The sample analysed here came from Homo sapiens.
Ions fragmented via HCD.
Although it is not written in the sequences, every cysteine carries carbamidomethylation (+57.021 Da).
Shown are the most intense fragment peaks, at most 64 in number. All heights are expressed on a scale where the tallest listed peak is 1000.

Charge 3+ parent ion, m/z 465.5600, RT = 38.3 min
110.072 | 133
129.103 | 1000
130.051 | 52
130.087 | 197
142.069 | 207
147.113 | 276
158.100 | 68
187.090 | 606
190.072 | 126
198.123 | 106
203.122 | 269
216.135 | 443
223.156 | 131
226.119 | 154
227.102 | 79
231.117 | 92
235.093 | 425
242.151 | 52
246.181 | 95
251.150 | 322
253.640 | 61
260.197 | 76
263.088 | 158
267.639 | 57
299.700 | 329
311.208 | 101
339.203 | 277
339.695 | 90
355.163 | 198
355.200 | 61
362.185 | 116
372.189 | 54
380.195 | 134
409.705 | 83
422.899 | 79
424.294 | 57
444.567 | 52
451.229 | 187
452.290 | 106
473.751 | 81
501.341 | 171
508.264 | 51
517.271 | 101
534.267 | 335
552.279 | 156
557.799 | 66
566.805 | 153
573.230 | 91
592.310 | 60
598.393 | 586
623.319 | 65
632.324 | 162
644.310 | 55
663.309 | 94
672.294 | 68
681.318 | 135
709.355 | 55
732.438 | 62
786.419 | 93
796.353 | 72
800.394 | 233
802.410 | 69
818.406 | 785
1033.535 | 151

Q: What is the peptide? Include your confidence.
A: EMTSKHQ[Deamidated]EYLK (prob. 0.99)

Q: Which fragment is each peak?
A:
| m/z | ion |
|---|---|
| 110.072 | immonium H |
| 129.103 | y1-H2O |
| 130.087 | y1-NH3 |
| 147.113 | y1 |
| 260.197 | y2 |
| 409.705 | y6++ |
| 473.751 | y7++ |
| 508.264 | y8-H2O++ |
| 517.271 | y8++ |
| 800.394 | y6-H2O |
| 818.406 | y6 |
| 1033.535 | y8 |
Probably mixed in: HLEATENPGALIK (3+), giving b2 251.150, b3 380.195, b4 451.229, y5 501.341, b5 552.279, y6 598.393, b6 681.318